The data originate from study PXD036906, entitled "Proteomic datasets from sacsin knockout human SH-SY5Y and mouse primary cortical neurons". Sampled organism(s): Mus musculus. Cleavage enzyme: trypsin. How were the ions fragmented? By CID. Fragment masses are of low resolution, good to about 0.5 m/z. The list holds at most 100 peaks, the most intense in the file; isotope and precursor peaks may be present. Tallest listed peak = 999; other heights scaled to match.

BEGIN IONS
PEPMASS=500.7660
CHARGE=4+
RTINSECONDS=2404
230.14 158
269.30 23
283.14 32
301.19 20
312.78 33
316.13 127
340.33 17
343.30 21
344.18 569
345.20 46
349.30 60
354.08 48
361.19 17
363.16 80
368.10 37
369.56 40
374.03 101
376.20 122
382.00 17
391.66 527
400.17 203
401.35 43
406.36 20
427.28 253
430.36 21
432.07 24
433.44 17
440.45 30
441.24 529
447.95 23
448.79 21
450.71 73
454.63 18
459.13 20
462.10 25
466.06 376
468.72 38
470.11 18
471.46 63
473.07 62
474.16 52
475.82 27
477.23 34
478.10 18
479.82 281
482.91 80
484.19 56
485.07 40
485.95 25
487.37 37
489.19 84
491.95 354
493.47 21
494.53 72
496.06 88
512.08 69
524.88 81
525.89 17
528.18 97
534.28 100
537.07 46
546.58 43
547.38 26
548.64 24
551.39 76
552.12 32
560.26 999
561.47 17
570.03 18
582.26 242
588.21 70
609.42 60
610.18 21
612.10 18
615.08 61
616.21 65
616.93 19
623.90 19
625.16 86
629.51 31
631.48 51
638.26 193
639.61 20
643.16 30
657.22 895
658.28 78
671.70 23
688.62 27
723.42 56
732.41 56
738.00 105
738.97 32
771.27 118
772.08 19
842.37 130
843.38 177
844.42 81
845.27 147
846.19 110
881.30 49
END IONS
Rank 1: (tmt)-WATHGVPNAVNSHPQR
Certainty: 0.99
Close rivals: none close
Modified residues: a TMT 6/10/11-plex tag on the N-terminus
Precursor mass error: +0.5 ppm
Organism: Mus musculus
Marked peaks:
560.26,y10++ or a3+
441.24,b6++
391.66,b5++
582.26,b9++
400.17,y3+
638.26,y12++
374.03,y10+++
401.35,y3+ isotope
487.37,b2+